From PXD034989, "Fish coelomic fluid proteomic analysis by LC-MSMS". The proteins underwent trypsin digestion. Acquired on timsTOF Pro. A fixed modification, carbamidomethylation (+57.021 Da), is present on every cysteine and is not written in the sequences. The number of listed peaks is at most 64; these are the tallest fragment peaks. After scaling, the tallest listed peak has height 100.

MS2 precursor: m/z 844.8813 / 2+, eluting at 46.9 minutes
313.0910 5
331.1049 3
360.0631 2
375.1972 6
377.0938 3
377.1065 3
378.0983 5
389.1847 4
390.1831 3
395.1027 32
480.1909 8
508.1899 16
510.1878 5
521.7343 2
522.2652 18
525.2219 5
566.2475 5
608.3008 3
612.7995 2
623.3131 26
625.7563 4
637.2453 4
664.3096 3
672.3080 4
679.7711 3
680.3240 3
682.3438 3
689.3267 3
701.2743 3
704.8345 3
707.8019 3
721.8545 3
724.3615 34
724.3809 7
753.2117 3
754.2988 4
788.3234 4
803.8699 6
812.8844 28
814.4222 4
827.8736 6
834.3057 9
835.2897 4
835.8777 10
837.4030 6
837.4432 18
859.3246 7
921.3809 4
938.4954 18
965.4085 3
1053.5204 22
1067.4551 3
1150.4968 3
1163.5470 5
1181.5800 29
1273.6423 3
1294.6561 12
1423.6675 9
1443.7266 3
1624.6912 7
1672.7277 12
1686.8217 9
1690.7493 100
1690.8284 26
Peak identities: 331.1049 [b(3)-CH4SO+], 375.1972 [y(3)+], 377.0938 [b(3)-H2O+], 389.1847 [internal M(ox)IQ], 395.1027 [b(3)+], 480.1909 [a(4)+], 508.1899 [b(4)+], 522.2652 [y(4)+], 623.3131 [y(5)+], 724.3615 [y(6)+], 788.3234 [b(7)-CH4SO+], 812.8844 [prec-CH4SO++], 834.3057 [b(7)-H2O+], 835.2897 [b(7)-NH3+], 835.8777 [prec-H2O++], 837.4432 [y(7)+], 938.4954 [y(8)+], 965.4085 [b(8)+], 1053.5204 [y(9)+], 1181.5800 [y(10)+], 1294.6561 [y(11)+], 1423.6675 [y(12)-H2O+]
Match: CSM(ox)IQDTITTFNNK
Chance of being right: 0.99
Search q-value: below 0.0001
Residues whose order the peaks leave open: C1-M3, N12-K14